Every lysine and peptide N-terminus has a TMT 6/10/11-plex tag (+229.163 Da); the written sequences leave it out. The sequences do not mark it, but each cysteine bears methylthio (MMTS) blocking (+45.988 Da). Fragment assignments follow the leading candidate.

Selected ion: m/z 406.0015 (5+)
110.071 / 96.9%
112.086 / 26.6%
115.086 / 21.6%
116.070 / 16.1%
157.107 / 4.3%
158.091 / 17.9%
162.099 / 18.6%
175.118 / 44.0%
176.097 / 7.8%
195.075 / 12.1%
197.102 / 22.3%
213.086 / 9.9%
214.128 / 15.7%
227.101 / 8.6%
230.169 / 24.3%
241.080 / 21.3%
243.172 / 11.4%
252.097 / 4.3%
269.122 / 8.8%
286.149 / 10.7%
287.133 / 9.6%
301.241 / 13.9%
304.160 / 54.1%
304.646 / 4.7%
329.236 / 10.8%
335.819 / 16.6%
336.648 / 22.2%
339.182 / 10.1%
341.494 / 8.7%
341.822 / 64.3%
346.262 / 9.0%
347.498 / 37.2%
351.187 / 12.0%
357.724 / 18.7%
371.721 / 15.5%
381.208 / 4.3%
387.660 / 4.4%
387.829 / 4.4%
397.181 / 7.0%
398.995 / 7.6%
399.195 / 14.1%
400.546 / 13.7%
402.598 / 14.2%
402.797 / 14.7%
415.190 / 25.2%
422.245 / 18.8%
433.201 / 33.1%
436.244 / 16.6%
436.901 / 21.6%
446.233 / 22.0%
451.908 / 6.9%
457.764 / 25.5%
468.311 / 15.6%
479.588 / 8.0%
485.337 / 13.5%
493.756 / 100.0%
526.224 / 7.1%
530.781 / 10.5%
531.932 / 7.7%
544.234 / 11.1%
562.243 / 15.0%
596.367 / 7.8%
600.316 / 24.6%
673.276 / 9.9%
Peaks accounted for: 110.071 = imm(H) | 112.086 = imm(R-NH3) | 157.107 = y1-H2O | 158.091 = y1-NH3 | 175.118 = y1 | 214.128 = int GR | 230.169 = intact tag | 243.172 = b2²⁺ | 286.149 = y2-H2O | 287.133 = y2-NH3 | 301.241 = a1 | 304.160 = y2 | 329.236 = b1 | 336.648 = y5-H2O²⁺ | 347.498 = y8³⁺ | 351.187 = int GRH | 371.721 = b4²⁺ | 400.546 = b8³⁺ | 402.598 = precursor-NH3⁵⁺ | 402.797 = precursor-NH3⁵⁺+i | 415.190 = y3-H2O | 433.201 = y3 | 436.244 = b5²⁺ | 446.233 = b9³⁺ | 468.311 = b2-NH3 | 485.337 = b2 | 493.756 = b6²⁺ | 531.932 = b11³⁺ | 544.234 = y4-H2O | 562.243 = y4 | 596.367 = b3-NH3 | 600.316 = b8²⁺ | 673.276 = y5-NH3
Top hit: VRQEEDGRHQEEER - 99%
PTMs: only the fixed ones
Molecular formula: C78[13C]4H133N28[15N]O31
Theoretical neutral mass: 2024.9827 Da
Precursor error: -5.7 ppm
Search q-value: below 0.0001
Measured neutral mass: 2024.971 Da

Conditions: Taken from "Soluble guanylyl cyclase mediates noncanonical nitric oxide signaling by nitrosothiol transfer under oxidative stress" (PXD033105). Organisms in this study: Mus musculus and Rattus norvegicus. The proteins had been digested by trypsin. Mass spectrometer: Q Exactive HF.